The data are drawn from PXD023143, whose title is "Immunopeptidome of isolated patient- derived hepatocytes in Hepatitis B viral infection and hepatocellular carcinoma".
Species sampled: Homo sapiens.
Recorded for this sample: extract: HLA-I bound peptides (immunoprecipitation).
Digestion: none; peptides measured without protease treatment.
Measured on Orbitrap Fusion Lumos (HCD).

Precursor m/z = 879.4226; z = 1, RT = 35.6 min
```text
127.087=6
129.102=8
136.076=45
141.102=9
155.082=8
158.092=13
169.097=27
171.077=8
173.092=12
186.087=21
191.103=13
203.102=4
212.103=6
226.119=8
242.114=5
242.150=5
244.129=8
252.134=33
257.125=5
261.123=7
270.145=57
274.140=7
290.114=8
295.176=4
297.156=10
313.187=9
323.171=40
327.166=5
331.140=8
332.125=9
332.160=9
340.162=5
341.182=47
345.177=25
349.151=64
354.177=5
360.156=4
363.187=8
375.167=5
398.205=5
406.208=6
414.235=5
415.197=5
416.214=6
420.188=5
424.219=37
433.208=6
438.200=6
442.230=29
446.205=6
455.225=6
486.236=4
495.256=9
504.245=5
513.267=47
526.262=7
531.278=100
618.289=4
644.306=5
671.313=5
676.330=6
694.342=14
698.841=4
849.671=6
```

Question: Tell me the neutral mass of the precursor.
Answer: By the relation M = (m/z − 1.00728) × 1, M is 878.415 Da.

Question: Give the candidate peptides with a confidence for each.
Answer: NAYPATATA, almost certain

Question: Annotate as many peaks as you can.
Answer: 191.103: y2; 363.187: y4; 531.278: y6; 694.342: y7; 186.087: b2; 349.151: b3; 446.205: b4; 618.289: b6; 173.092: y2-H2O; 244.129: y3-H2O; 345.177: y4-H2O; 416.214: y5-H2O; 513.267: y6-H2O; 676.330: y7-H2O; 671.313: b7-H2O; 158.092: a2; 141.102: internal PA-CO; 169.097: internal PA; 252.134: internal PAT-H2O; 261.123: internal YP; 270.145: internal PAT; 274.140: internal TAT; 332.160: internal AYP; 341.182: internal PATA; 433.208: internal YPAT; 442.230: internal PATAT; 136.076: Y immonium

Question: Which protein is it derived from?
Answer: AT-rich interactive domain-containing protein 1A (ARID1A, O14497), residues 1433 to 1441.

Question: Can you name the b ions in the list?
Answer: b2, b3, b4 and b6.